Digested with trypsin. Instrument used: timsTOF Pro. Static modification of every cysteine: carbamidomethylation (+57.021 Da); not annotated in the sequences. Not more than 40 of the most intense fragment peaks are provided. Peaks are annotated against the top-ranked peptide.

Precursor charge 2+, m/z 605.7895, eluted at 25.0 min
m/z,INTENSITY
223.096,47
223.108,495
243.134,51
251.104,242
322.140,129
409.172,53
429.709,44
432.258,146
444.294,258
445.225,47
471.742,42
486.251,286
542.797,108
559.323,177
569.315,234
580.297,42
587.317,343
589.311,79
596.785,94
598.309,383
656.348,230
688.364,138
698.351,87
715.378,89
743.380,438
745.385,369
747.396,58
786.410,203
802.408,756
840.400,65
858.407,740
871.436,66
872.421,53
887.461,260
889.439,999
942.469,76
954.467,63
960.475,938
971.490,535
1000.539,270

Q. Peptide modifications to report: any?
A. No, there is none to report.

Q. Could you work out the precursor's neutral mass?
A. Neutral mass: 1209.564 Da; formula: (m/z − 1.00728) × 2.

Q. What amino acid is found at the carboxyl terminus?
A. Arginine (R)

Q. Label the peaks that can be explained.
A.
* 444.294 = y4
* 559.323 = y5 +D
* 688.364 = y6 +E
* 745.385 = y7 +G
* 802.408 = y8 +G
* 889.439 = y9 +S
* 445.225 = y9^2
* 960.475 = y10 +A
* 251.104 = b2 +SY
* 322.140 = b3 +A
* 409.172 = b4 +S
* 871.436 = y9-H2O
* 942.469 = y10-H2O
* 223.108 = a2
* 596.785 = precursor-H2O^2

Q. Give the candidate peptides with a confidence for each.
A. SYASGGEDGLVR
Certainty: confident
Runners-up: none